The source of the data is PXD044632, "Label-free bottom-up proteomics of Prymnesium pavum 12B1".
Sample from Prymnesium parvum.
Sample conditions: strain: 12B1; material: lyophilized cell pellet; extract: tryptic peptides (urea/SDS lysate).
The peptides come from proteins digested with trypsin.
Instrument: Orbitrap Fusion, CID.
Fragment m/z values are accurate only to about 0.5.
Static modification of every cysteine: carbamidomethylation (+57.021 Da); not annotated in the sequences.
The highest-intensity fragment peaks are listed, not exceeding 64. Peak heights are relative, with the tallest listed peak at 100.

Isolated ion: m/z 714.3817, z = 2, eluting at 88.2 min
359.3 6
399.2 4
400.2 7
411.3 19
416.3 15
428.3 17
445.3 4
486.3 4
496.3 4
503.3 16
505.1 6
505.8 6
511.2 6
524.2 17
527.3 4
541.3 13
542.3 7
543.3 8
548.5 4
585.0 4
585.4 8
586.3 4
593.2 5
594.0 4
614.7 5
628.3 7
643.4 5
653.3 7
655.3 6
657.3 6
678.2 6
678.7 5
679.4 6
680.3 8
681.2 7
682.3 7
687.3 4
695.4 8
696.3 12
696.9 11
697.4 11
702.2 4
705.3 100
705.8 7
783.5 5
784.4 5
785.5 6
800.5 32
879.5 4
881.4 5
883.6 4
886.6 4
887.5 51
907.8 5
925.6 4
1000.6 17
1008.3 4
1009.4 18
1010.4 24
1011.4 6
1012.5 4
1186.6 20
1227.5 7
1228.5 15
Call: QLWLSSPISGPSR, probability 0.99
Modified residues: none; Calculated monoisotopic mass: 1426.7569 Da; Cleavages seen: 7 of 12; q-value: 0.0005; Organism: Prymnesium parvum
Labelled peaks:
p-18^2 705.3
y9 887.5
y8 800.5
y11 1186.6
b3-17 411.3
b4-17 524.2
b3 428.3
y10 1000.6
y5 503.3
y4 416.3
b4 541.3
y7-17 696.3
y7-18 695.4
b5 628.3
a3 400.2
y3 359.3
a7 784.4
y8-17 783.5
y5-17 486.3
b8 925.6
y4-17 399.2